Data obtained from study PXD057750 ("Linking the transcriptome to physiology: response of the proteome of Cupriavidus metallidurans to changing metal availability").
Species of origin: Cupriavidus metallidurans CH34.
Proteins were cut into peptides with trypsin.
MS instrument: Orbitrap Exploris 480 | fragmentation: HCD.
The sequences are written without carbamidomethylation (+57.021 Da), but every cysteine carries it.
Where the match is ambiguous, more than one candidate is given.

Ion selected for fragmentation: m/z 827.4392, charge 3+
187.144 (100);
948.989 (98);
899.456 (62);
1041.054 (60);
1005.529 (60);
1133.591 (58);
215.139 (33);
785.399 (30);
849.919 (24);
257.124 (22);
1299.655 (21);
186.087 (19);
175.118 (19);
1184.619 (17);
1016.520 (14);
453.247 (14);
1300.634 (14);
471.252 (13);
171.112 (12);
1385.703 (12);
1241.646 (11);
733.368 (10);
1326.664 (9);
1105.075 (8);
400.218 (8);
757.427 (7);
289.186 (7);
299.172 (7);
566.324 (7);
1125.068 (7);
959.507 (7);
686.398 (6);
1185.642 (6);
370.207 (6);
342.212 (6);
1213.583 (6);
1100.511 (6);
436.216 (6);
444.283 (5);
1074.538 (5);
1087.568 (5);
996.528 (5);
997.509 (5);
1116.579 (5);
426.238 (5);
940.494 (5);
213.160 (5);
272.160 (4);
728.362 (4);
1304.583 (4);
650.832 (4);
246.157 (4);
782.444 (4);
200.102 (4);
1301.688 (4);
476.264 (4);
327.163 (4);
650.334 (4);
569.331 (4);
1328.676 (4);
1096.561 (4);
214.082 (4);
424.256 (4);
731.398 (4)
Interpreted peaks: 175.118 = y1, 246.157 = y2, 476.264 = y4, 733.368 = y7, 1074.538 = y11, 1299.655 = y14, 650.334 = y14++, 785.399 = y16++, 849.919 = y17++, 899.456 = y18++, 948.989 = y19++, 1005.529 = y20++, 1041.054 = y21++, 1105.075 = y22++, 1133.591 = y23++, 215.139 = b2, 272.160 = b3, 400.218 = b4, 471.252 = b5, 996.528 = y20-H2O++, 1096.561 = y22-NH3++, 1125.068 = y23-NH3++, 453.247 = b5-H2O, 566.324 = b6-H2O, 187.144 = a2, 171.112 = int LG, 186.087 = int GQ, 200.102 = int QA, 213.160 = int IV, 257.124 = int GQA, 299.172 = int LGQ, 370.207 = int LGQA, 650.832 = y14++ iso1
First choice: TLGQAIVVENRPGAGGNIGAEMVAR (confidence 99%)
PTMs: none; Molecular formula: C104H178N34O34S; Calculated monoisotopic mass: 2479.2965 Da; Precursor mass error: -0.3 ppm; Explained intensity: 78%; From protein: Extra-cytoplasmic solute receptor (bugT, Q1LDN8); Residues: 62-86; Observed mass: 2479.296 Da